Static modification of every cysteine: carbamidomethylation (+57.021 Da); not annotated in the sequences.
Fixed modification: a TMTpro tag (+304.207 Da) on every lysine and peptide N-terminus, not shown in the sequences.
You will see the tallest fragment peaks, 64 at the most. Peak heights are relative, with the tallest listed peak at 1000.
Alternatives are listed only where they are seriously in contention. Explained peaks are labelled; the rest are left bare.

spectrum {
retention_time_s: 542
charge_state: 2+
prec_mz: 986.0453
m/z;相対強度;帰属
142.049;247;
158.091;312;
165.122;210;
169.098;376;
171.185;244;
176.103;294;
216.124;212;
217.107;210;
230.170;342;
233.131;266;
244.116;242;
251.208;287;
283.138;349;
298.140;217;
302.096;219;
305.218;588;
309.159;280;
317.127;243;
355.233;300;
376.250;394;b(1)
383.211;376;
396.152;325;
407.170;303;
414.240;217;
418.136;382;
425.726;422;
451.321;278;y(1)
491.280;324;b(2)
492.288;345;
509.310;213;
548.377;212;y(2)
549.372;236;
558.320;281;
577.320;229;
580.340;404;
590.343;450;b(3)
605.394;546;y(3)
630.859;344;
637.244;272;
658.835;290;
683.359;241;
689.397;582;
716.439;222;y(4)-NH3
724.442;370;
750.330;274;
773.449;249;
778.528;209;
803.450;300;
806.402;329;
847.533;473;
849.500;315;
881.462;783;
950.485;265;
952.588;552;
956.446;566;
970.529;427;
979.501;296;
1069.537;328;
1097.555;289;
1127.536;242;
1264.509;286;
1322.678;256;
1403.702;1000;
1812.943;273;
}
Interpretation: ADVQMEFIQGPK (confidence 90%)
Mods: only the fixed ones; Elemental formula: C76[13C]14H145N17[15N]4O25S; Calculated mass: 1970.0792 Da; Bonds covered: 6 of 11; Protein: Microtubule-associated protein 2 (MAP2, P11137); Neutral mass: 1970.076 Da; Order not shown by the fragments: Q4-Q9

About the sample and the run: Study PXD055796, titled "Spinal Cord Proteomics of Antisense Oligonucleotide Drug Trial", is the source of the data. The origin of the sample is Homo sapiens. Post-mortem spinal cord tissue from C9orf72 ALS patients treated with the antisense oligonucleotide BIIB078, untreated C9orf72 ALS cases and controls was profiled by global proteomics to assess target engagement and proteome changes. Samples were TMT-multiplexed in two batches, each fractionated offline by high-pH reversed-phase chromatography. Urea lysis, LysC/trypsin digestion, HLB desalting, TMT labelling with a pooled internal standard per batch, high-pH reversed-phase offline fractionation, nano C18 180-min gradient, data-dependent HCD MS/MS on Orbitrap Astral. Sample details: run type: fraction series; material: spinal cord tissue; extract: high-pH reversed-phase peptide fraction; fraction: 86. For digestion, trypsin was used. Peptides were fragmented with HCD and the spectra were recorded on Orbitrap Astral.